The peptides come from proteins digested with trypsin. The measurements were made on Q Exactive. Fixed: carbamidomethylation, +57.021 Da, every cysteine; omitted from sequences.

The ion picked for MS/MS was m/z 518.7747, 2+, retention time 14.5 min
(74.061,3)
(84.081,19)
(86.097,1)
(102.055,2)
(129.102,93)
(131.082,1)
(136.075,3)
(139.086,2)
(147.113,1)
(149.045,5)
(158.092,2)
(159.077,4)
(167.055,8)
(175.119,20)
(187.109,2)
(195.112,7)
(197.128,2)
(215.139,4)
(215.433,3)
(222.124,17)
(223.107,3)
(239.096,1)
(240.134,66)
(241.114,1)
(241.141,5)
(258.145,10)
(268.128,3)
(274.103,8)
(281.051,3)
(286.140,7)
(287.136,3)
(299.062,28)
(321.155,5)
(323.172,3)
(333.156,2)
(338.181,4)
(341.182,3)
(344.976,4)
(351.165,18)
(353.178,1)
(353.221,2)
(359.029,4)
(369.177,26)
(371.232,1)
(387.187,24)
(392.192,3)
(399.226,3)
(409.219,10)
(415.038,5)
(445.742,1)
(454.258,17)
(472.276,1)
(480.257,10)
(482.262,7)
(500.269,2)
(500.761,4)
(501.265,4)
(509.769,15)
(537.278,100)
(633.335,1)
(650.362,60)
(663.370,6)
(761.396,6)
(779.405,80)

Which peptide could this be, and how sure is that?
EKEIGAAYR
Confidence: 99%

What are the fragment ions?
y5+ = 537.278; y7+ = 779.405; b2-H2O+ = 240.134; y6+ = 650.362; b3-H2O+ = 369.177; b3+ = 387.187; y1+ = 175.119; Imm-K-NH3 = 84.081; y8++ = 454.258; precursor-H2O++ = 509.769; b2+ = 258.145; y4+ = 480.257; y3+ = 409.219; b4-H2O+ = 482.262; y7-H2O+ = 761.396; y2-NH3+ = 321.155; y2+ = 338.181; Imm-Y = 136.075; b7-H2O++ = 341.182; y3-NH3+ = 392.192; y1-NH3+ = 158.092; b4+ = 500.269; a1+ = 102.055; y6-NH3+ = 633.335; int(KEI) = 371.232; a4+ = 472.276; y8-NH3++ = 445.742; Imm-L/I = 86.097

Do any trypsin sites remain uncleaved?
n = 1; after K2.

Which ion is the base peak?
The peak at m/z 537.278 is assigned to y5+, which represents the last 5 residues (GAAYR), charge 1+.

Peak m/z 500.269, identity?
You are looking at b4+ at m/z 500.269, which corresponds to the first 4 residues (EKEI), charge 1+.

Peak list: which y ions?
y1, y2, y3, y4, y5, y6, y7 and y8.